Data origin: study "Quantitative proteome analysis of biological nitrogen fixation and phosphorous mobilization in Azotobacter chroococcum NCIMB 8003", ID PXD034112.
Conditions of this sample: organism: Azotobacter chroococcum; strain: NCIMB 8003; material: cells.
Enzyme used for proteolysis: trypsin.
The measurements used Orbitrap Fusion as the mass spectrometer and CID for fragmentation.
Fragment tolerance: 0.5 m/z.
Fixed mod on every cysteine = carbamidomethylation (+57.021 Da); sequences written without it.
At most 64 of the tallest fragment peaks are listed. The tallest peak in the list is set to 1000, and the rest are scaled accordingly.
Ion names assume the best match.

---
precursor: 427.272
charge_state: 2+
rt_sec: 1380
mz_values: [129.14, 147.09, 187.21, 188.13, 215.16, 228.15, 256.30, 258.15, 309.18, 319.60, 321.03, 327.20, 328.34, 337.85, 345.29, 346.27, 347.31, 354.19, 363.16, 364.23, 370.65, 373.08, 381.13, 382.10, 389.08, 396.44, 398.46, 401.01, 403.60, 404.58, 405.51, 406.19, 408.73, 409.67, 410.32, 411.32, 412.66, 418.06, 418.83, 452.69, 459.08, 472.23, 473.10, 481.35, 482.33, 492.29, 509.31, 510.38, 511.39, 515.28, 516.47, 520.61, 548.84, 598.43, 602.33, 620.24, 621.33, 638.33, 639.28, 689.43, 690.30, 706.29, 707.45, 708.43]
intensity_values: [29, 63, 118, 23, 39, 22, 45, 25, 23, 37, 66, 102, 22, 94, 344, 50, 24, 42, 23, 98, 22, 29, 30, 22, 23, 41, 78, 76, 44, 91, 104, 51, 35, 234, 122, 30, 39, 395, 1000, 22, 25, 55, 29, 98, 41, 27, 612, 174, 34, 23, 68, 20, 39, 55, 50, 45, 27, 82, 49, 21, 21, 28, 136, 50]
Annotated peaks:
m/z 147.09: y1 +K
m/z 345.29: y3 +PT
m/z 598.43: y6 +PGV
m/z 256.30: b2 +RV
m/z 410.32: b4 +PG
m/z 509.31: b5 +V
m/z 707.45: b7 +PT
m/z 327.20: y3-H2O
m/z 492.29: b5-NH3
m/z 689.43: b7-H2O
m/z 228.15: a2
m/z 481.35: a5
m/z 418.06: precursor-H2O²⁺
m/z 411.32: b4 iso1
m/z 510.38: b5 iso1
m/z 708.43: b7 iso1
Peptide call: RVPGVPTK (prob. 0.95)
Mods: none | Chemical formula: C38H68N12O10 | Calculated mass: 852.5181 Da | Explained intensity: 41% | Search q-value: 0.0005